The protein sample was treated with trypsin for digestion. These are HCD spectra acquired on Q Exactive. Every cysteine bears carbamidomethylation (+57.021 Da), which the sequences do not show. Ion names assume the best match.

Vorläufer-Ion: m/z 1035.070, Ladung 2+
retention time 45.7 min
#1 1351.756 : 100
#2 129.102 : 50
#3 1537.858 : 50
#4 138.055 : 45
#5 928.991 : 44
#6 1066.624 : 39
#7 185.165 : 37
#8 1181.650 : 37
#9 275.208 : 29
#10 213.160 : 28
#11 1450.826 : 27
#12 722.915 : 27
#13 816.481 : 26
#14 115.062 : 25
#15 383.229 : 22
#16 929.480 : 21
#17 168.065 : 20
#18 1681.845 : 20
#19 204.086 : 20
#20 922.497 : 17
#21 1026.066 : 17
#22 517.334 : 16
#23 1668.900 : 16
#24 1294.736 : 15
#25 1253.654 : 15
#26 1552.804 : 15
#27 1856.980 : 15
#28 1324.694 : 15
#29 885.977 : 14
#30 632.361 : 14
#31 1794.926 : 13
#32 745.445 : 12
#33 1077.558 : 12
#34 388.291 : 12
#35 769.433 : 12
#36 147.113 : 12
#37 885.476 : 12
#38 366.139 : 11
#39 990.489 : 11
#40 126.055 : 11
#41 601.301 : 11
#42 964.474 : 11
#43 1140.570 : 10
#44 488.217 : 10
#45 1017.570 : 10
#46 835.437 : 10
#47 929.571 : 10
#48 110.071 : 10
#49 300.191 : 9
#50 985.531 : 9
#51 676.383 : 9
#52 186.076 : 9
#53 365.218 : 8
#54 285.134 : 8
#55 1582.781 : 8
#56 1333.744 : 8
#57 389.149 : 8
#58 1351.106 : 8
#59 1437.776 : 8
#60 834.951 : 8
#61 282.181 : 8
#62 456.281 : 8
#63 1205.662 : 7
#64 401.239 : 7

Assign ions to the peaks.
y1 147.113, y2 275.208, y3 388.291, y4 517.334, y5 632.361, y6 745.445, y7 816.481, y8 929.571, y9 1066.624, y10 1181.650, y11 1294.736, y12 1351.756, y12(2+) 676.383, y13 1450.826, y14 1537.858, y14(2+) 769.433, y15 1668.900, y15(2+) 834.951, y16(2+) 885.476, y17 1856.980, y17(2+) 928.991, y18(2+) 985.531, b2 213.160, b3 300.191, b4 401.239, b11 1140.570, b12 1253.654, b13 1324.694, b14 1437.776, b15 1552.804, b16 1681.845, b17 1794.926, y1-18 129.102, y12-18 1333.744, b3-18 282.181, b4-18 383.229, b6-18 601.301, a2 185.165, prec-18(2+) 1026.066, imm(H) 110.071, y16(2+) isotope 885.977

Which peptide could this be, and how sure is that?
VISTMSVGIDHLALDEIKK (prob. 99%)

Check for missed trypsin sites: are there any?
The count is 1, after K18.

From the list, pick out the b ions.
b2, b3, b4, b11, b12, b13, b14, b15, b16 and b17.

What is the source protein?
Glyoxylate reductase/hydroxypyruvate reductase (GRHPR, Q9UBQ7), residues 77 to 95.